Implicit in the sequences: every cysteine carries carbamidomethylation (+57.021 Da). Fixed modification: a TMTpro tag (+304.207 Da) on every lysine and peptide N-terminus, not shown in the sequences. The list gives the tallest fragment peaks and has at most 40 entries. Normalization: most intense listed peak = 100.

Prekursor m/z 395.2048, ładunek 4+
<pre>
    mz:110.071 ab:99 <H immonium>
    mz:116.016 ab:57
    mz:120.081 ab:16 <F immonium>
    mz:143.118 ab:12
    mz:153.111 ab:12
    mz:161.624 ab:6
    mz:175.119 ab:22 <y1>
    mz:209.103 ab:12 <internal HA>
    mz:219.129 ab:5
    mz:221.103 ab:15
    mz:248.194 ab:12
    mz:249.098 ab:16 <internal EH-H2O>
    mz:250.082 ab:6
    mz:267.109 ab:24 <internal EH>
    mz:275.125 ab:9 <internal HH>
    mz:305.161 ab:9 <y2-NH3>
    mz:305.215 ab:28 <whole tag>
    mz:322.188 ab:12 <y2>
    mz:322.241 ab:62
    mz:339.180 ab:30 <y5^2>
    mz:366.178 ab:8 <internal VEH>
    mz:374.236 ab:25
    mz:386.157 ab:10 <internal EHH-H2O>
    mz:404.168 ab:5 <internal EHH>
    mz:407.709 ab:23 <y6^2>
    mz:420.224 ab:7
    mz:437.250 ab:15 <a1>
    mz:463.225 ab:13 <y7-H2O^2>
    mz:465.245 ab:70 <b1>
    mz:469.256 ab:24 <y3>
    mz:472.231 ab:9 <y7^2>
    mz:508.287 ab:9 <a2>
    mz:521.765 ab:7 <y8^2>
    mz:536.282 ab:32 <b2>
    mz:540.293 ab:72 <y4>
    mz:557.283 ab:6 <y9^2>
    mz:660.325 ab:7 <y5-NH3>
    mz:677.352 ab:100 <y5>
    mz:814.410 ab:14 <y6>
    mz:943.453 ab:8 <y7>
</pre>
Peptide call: CAVEHHAFFR
How sure: almost certain, 99%
Next best: none
Modified residues: only the fixed ones
Formula: C65[13C]7H105N19[15N]2O17S
Theoretical neutral mass: 1576.7894 Da
Precursor error: +0.5 ppm
Backbone bonds with an ion: 9 of 9
Precursor neutral mass: 1576.790 Da

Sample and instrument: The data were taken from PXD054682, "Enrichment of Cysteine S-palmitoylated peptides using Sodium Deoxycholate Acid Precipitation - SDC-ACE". Organisms in this study: Acyrthosiphon pisum and Mus musculus. Sample conditions: material: tissue membrane protein fraction (pooled TMT mix of six tissues); tmt channels: kidney, heart, brain, liver, brown adipose tissue, white adipose tissue (2 replicates each), tissue mixture; extract: SDC-ACE enriched de-palmitoylated peptides; method: TMTpro labelling, high pH RP fractionation, Orbitrap Exploris 480, HCD; fraction: high pH fraction 04. Proteolytic enzyme: trypsin. Peptides were fragmented with HCD.